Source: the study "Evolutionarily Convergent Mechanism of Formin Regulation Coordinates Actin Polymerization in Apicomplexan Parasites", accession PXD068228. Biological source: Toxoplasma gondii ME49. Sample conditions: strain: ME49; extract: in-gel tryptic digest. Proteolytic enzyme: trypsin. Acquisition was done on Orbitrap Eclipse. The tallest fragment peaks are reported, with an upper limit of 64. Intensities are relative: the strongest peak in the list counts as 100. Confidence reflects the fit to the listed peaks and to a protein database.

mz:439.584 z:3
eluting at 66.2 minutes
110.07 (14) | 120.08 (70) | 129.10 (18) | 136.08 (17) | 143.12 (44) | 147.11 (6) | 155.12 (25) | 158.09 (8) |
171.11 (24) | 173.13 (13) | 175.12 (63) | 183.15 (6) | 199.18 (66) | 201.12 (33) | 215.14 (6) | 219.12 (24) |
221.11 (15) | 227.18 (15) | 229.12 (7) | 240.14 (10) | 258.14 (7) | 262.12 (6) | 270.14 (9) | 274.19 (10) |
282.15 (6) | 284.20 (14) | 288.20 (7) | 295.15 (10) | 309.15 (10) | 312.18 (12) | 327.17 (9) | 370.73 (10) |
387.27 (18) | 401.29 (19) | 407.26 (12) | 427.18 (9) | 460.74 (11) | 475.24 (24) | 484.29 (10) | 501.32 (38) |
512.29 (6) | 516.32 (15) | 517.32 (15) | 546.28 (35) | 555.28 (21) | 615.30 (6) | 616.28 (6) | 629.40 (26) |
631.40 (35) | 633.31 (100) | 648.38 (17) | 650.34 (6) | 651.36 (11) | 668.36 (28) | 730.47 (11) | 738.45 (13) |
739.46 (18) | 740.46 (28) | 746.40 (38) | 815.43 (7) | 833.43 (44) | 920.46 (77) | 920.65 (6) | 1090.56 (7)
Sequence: LLGLSSLSAYHR, near certain, 99%
Modifications: none | Chemical formula: C59H97N17O17 | Calculated monoisotopic mass: 1315.7248 Da | Bond coverage: 10 of 11 | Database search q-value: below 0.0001 | Protein's organism: Toxoplasma gondii | Measured neutral mass: 1315.730 Da | Stretches of unproven order: none
Fragment matches: 633.31 [y5]; 920.46 [y8]; 199.18 [a2]; 175.12 [y1]; 143.12 [int LG-CO]; 833.43 [y7]; 746.40 [y6]; 546.28 [y4]; 201.12 [int LS]; 171.11 [int LG]; 475.24 [y3]; 136.08 [immonium Y]; 227.18 [b2]; 110.07 [immonium H]; 284.20 [b3]; 173.13 [int LS-CO]; 312.18 [y2]; 460.74 [y8^2]; 295.15 [y2-NH3]; 240.14 [int GLS-H2O]; 158.09 [y1-NH3]; 1090.56 [y10]; 815.43 [y7-H2O]; 258.14 [int GLS]; 615.30 [y5-H2O]; 616.28 [y5-NH3]